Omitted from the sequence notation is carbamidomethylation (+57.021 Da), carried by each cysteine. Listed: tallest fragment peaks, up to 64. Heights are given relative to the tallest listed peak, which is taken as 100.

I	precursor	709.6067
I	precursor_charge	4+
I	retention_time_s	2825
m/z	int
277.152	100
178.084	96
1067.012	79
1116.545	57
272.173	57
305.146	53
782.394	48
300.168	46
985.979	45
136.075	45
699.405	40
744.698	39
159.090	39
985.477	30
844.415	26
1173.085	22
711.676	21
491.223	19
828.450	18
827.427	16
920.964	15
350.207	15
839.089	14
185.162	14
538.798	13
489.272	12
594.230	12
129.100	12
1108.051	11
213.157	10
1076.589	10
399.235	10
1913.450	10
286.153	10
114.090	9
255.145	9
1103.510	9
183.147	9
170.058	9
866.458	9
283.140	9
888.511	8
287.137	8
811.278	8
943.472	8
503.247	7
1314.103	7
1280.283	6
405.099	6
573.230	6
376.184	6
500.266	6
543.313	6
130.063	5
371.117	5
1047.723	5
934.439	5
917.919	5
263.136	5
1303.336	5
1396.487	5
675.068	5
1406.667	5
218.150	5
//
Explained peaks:
* 136.075 = immonium Y
* 159.090 = immonium W
* 178.084 = a1+
* 185.162 = int(LV-CO)
* 213.157 = int(LV)
* 263.136 = int(VY)
* 272.173 = int(WL-CO)
* 277.152 = a2+
* 286.153 = int(VW)
* 287.137 = b2-H2O+
* 300.168 = int(WL)
* 305.146 = b2+
* 350.207 = y6++
* 399.235 = int(VWL)
* 405.099 = int(CDE)
* 489.272 = y4+
* 491.223 = b3+
* 699.405 = y6+
* 711.676 = y17+++
* 744.698 = y18+++
* 782.394 = y19+++
* 828.450 = y7+
* 844.415 = y20+++
* 920.964 = y15++
* 943.472 = y8+
* 985.477 = y16++
* 985.979 = y16++ iso1
* 1067.012 = y17++
* 1103.510 = y9+
* 1116.545 = y18++
* 1173.085 = y19++
Ranking: {"[Acetyl]-YVWLVYEQDRPLKCDEPILSNR": 0.99}
Theoretical neutral mass: 2834.4062 Da
Bond coverage: 11 of 21
Protein: Phosphatidylethanolamine-binding protein 1 (PEBP1, P30086)
Species: Homo sapiens
Order not shown by the fragments: Y1-V2, Q8-K13, P17-I18, L19-R22

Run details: The analysed material came from Homo sapiens. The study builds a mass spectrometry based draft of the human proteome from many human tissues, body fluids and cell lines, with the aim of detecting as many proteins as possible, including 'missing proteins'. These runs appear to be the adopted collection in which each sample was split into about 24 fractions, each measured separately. Digestion was done with trypsin. The fragments were produced by HCD.